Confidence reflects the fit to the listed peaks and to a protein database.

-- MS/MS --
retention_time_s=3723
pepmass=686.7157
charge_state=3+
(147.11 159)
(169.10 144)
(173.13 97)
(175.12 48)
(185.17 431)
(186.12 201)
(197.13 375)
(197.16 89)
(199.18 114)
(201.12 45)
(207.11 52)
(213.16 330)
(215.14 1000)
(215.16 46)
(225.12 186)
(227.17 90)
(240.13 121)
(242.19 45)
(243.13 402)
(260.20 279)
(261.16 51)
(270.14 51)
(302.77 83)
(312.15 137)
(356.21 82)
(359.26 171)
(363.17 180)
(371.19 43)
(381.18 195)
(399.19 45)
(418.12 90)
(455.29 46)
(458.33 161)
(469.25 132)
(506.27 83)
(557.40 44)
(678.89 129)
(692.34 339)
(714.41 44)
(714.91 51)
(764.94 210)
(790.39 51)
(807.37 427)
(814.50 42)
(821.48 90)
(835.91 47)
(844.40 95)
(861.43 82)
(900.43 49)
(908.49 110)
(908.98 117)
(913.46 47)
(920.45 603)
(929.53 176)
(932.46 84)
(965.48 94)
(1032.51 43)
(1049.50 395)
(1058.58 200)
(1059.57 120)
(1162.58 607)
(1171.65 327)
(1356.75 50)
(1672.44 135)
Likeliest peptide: ELSSITAK[Carbamidomethyl]LEDEQVVVLK [very likely, 90%]
Chemical formula: C90H156N22O32
Precursor mass error: -0.2 ppm
Bond coverage: 14 of 17
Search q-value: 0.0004
Stretches of unproven order: E1-L2, E12-Q13
Interpreted peaks: 147.11 -> y1; 215.14 -> a2; 225.12 -> b2-H2O; 242.19 -> y2-H2O; 243.13 -> b2; 260.20 -> y2; 312.15 -> b3-H2O; 359.26 -> y3; 399.19 -> b4-H2O; 458.33 -> y4; 557.40 -> y5; 678.89 -> y11++; 714.41 -> y12++; 714.91 -> y12++ iso1; 764.94 -> y13++; 814.50 -> y7; 821.48 -> y14++; 929.53 -> y8; 1058.58 -> y9; 1171.65 -> y10

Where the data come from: Sample: Drosophila melanogaster. Recorded for this sample: material: flight muscle. Digestion protease: trypsin. For these measurements the instrument was Q Exactive HF and fragmentation was done by HCD.